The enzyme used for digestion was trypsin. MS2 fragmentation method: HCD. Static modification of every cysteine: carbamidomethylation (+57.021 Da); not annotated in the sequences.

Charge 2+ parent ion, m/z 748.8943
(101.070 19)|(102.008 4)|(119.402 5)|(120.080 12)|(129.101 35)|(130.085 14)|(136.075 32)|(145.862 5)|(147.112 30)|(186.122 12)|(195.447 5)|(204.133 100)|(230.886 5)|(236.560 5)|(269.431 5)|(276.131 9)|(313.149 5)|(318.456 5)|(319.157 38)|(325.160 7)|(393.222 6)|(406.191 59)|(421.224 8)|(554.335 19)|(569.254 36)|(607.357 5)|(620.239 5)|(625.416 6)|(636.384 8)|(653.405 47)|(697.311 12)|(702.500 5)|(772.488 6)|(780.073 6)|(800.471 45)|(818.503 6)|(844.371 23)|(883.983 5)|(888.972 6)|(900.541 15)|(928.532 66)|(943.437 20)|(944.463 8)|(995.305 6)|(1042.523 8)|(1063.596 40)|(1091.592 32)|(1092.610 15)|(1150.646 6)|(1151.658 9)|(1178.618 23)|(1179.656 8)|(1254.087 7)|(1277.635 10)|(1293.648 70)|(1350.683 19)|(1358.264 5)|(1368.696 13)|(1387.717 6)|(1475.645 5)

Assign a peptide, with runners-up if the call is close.
QGRIVVFQYSDGK, high, 99%

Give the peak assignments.
101.070 = a1, 120.080 = imm(F), 129.101 = y1-18, 130.085 = y1-17, 136.075 = imm(Y), 147.112 = y1, 186.122 = y2-18, 204.133 = y2, 276.131 = internal FQ, 319.157 = y3, 325.160 = b3-17, 406.191 = y4, 554.335 = b5, 569.254 = y5, 636.384 = b6-17, 653.405 = b6, 697.311 = y6, 800.471 = b7, 844.371 = y7, 900.541 = a8, 928.532 = b8, 943.437 = y8, 1042.523 = y9, 1063.596 = a9, 1091.592 = b9, 1178.618 = b10, 1293.648 = b11, 1350.683 = b12, 1368.696 = y12

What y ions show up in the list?
y1, y2, y3, y4, y5, y6, y7, y8, y9 and y12.